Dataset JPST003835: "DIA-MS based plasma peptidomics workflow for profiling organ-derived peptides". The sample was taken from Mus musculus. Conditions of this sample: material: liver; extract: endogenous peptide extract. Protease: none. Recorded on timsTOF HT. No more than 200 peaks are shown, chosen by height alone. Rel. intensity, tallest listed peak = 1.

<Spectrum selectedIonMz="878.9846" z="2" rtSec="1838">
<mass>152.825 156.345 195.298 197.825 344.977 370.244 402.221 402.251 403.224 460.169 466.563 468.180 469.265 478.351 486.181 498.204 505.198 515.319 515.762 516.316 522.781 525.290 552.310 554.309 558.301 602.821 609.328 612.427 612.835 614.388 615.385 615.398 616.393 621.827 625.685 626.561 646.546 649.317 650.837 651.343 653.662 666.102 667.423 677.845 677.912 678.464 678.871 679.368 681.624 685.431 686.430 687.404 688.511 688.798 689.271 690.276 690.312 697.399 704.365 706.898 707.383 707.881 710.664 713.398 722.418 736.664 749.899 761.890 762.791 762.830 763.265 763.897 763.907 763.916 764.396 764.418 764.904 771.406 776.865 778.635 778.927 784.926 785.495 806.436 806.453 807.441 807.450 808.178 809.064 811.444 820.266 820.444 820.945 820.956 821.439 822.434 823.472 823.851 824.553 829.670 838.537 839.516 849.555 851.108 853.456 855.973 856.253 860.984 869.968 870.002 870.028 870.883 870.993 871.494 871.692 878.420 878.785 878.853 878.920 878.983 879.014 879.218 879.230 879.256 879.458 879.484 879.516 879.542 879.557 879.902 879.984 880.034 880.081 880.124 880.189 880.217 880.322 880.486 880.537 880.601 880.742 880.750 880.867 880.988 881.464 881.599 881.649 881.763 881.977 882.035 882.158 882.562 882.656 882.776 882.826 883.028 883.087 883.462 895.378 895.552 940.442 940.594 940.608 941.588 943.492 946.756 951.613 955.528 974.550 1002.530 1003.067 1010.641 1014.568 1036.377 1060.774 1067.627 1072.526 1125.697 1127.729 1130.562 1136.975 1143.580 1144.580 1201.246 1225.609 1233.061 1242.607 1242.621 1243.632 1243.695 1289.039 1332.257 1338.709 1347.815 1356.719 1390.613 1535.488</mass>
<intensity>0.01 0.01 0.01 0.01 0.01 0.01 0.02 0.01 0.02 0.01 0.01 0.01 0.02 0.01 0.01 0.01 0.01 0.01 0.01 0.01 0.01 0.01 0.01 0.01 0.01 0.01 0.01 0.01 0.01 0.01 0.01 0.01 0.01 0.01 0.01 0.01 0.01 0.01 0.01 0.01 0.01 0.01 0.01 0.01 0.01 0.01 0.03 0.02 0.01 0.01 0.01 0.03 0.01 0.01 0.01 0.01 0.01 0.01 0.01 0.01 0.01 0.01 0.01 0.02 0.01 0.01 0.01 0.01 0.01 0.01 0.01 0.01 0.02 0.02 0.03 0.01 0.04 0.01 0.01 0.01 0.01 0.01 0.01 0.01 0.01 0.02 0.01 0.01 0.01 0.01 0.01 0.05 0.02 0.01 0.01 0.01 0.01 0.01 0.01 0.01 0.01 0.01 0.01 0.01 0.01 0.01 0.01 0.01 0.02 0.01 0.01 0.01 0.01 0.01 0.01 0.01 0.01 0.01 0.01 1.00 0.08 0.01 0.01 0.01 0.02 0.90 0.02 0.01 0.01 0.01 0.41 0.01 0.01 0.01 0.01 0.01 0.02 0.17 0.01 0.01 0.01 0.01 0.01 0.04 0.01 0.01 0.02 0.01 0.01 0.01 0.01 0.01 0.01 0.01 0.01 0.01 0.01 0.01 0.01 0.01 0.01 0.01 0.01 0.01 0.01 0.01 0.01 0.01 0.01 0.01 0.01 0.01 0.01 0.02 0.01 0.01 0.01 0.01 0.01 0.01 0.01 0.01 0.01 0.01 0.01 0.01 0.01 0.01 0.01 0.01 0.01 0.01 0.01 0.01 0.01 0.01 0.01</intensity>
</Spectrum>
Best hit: [Acetyl]-ASSDTQGKRVAVIGGGLV
Estimated confidence: 99%
Runners-up: nothing close
Modifications: acetylation on the N-terminus
Mass error: +3.8 ppm
Share of listed intensity explained: 31%
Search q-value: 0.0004
Protein: Kynurenine 3-monooxygenase (Kmo, Q91WN4)
Taxon: Mus musculus
Peak identities: 878.983 [prec++], 820.444 [b17++], 869.968 [prec-H2O++], 820.945 [b17++ isotope], 689.271 [b7], 778.927 [y16++], 763.897 [b16++], 1225.609 [b12-NH3], 677.912 [y14++], 940.594 [y10], 1072.526 [b10], 621.827 [b12++], 821.439 [b17++ 2nd isotope], 1243.632 [b12 isotope], 614.388 [y7], 685.431 [y8], 1143.580 [b11], 1242.621 [b12], 1125.697 [y12], 811.444 [b17-H2O++], 690.276 [b7 isotope], 686.430 [y8 isotope], 515.319 [y6], 486.181 [b5-H2O], 1144.580 [b11 isotope], 1338.709 [b13-NH3]